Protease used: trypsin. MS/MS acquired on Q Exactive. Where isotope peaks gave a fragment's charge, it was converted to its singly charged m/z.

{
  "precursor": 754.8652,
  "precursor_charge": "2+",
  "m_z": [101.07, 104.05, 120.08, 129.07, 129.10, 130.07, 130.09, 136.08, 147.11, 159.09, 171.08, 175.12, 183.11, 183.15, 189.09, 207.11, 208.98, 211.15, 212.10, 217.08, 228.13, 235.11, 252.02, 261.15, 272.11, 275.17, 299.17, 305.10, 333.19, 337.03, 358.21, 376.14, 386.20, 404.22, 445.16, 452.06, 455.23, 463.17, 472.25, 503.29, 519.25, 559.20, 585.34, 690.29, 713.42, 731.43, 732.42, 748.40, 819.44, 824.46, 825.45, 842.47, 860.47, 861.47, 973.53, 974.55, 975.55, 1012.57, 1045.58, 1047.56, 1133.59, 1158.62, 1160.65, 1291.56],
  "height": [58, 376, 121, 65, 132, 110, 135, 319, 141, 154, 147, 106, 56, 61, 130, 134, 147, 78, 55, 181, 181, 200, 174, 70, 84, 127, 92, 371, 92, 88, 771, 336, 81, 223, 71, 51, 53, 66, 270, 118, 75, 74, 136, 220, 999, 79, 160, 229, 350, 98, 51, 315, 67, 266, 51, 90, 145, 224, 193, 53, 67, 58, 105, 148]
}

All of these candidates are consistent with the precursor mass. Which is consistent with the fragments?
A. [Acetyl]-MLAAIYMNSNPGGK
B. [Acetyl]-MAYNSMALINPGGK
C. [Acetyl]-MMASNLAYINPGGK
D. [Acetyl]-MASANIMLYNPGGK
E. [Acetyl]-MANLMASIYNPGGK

(C)
In terms of matched b and y ions, the counts are 4 for A, 5 for B, 12 for C, 5 for D and 6 for E.

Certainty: very strong, 99%
Matched peaks:
ion	m/z
y1	147.11
y3	261.15
y4	358.21
y5	472.25
y6	585.34
y7	748.40
y8	819.44
y11	1133.59
b2	305.10
b3	376.14
b4	463.17
b6	690.29
y1-H2O	129.10
y1-NH3	130.09
y5-NH3	455.23
b4-H2O	445.16
b5-H2O	559.20
internal PGG	212.10
internal NLA	299.17
internal ASNL	386.20
imm M	104.05
imm Y	136.08